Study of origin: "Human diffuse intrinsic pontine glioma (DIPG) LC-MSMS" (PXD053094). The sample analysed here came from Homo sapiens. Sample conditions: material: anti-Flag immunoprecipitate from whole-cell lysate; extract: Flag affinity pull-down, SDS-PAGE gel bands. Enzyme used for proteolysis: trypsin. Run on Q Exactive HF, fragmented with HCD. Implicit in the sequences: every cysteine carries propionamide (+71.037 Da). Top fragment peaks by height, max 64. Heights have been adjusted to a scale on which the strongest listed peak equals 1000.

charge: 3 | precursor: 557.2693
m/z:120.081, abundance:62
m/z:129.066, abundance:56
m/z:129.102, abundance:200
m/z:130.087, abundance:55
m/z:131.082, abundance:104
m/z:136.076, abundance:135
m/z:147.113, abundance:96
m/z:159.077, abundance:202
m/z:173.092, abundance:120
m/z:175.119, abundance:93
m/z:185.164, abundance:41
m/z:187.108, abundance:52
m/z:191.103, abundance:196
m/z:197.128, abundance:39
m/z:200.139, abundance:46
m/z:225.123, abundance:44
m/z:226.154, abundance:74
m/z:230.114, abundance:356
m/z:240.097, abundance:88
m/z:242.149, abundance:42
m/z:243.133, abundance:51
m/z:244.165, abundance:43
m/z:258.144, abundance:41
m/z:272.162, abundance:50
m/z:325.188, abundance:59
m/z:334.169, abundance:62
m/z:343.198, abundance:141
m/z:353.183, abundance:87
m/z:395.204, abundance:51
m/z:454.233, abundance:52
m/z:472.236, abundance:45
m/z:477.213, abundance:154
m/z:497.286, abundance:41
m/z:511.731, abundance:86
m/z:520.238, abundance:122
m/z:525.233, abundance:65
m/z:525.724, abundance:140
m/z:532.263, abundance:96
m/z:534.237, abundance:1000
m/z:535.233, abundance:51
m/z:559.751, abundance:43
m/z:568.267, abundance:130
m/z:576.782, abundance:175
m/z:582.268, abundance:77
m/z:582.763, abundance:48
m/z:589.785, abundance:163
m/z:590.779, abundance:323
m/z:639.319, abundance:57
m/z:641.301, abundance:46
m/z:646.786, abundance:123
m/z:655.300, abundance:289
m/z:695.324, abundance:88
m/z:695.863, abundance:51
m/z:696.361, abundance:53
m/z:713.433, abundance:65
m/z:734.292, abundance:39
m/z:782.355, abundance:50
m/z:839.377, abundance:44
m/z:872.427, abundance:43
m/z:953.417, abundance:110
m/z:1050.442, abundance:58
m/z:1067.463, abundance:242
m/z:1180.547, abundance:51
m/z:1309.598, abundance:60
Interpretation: TGVHHYSGNNIELGTA
Match confidence: firm, 99%
Chemical formula: C71H108N22O25 | Error: +0.3 ppm | Backbone bonds with an ion: 12 of 15 | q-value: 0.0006 | Observed mass: 1668.786 Da | Peptide ends: one end was not made by the enzyme | Stretches of unproven order: T1-G2, L13-G14, T15-A16
Marked peaks:
m/z:120.081, abundance:62, label:none
m/z:129.066, abundance:56, label:none
m/z:129.102, abundance:200, label:none
m/z:130.087, abundance:55, label:none
m/z:131.082, abundance:104, label:a2
m/z:136.076, abundance:135, label:imm. Y
m/z:147.113, abundance:96, label:none
m/z:159.077, abundance:202, label:b2
m/z:173.092, abundance:120, label:y2-18
m/z:175.119, abundance:93, label:none
m/z:185.164, abundance:41, label:none
m/z:187.108, abundance:52, label:none
m/z:191.103, abundance:196, label:y2
m/z:197.128, abundance:39, label:none
m/z:200.139, abundance:46, label:none
m/z:225.123, abundance:44, label:int(IE-18)
m/z:226.154, abundance:74, label:none
m/z:230.114, abundance:356, label:y3-18
m/z:240.097, abundance:88, label:none
m/z:242.149, abundance:42, label:none
m/z:243.133, abundance:51, label:int(IE)
m/z:244.165, abundance:43, label:none
m/z:258.144, abundance:41, label:b3
m/z:272.162, abundance:50, label:int(LGT)
m/z:325.188, abundance:59, label:none
m/z:334.169, abundance:62, label:none
m/z:343.198, abundance:141, label:y4-18
m/z:353.183, abundance:87, label:none
m/z:395.204, abundance:51, label:b4
m/z:454.233, abundance:52, label:none
m/z:472.236, abundance:45, label:y5-18
m/z:477.213, abundance:154, label:b9^2+
m/z:497.286, abundance:41, label:none
m/z:511.731, abundance:86, label:none
m/z:520.238, abundance:122, label:none
m/z:525.233, abundance:65, label:b10-18^2+
m/z:525.724, abundance:140, label:b10-17^2+
m/z:532.263, abundance:96, label:b5
m/z:534.237, abundance:1000, label:b10^2+
m/z:535.233, abundance:51, label:none
m/z:559.751, abundance:43, label:none
m/z:568.267, abundance:130, label:none
m/z:576.782, abundance:175, label:none
m/z:582.268, abundance:77, label:b11-17^2+
m/z:582.763, abundance:48, label:none
m/z:589.785, abundance:163, label:none
m/z:590.779, abundance:323, label:b11^2+
m/z:639.319, abundance:57, label:none
m/z:641.301, abundance:46, label:none
m/z:646.786, abundance:123, label:b12-17^2+
m/z:655.300, abundance:289, label:b12^2+
m/z:695.324, abundance:88, label:b6
m/z:695.863, abundance:51, label:none
m/z:696.361, abundance:53, label:none
m/z:713.433, abundance:65, label:none
m/z:734.292, abundance:39, label:none
m/z:782.355, abundance:50, label:b7
m/z:839.377, abundance:44, label:b8
m/z:872.427, abundance:43, label:none
m/z:953.417, abundance:110, label:b9
m/z:1050.442, abundance:58, label:b10-17
m/z:1067.463, abundance:242, label:b10
m/z:1180.547, abundance:51, label:b11
m/z:1309.598, abundance:60, label:b12